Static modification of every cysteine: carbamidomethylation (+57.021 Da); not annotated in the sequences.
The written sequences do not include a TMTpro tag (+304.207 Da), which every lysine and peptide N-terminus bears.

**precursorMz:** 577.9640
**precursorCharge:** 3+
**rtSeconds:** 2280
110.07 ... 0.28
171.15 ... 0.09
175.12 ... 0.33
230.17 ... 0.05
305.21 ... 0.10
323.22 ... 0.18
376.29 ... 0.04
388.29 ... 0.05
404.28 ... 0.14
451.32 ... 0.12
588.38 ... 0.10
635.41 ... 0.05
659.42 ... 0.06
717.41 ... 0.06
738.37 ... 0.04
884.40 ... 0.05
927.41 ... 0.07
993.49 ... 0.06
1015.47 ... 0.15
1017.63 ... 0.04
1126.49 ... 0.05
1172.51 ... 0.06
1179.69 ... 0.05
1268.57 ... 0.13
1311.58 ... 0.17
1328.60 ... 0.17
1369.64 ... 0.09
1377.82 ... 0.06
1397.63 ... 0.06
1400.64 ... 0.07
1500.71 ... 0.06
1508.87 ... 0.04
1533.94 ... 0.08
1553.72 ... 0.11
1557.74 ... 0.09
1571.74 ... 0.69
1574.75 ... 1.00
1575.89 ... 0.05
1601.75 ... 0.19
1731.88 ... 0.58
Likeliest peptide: VPSEAPSPMPTHR and a sodium ion in place of a proton (+21.982 Da), position not fixed by the fragments (0.40)
Measured neutral mass: 1730.870 Da
Assignments:
y1 175.12
y6 738.37
y9 993.49
y12 1328.60
b1 404.28
y12-NH3 1311.58
a1 376.29
prec 1731.88
immonium H 110.07
cleaved tag 305.21

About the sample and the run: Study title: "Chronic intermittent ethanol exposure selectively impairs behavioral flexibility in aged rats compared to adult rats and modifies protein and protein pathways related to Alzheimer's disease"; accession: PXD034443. Organism of origin: Rattus norvegicus. Experimental condition: material: hippocampus; time: aged (70 weeks old at start); tmt mix: ethanol gavage and water gavage rats; fraction: 21. Digest: trypsin. The instrument was Q Exactive HF.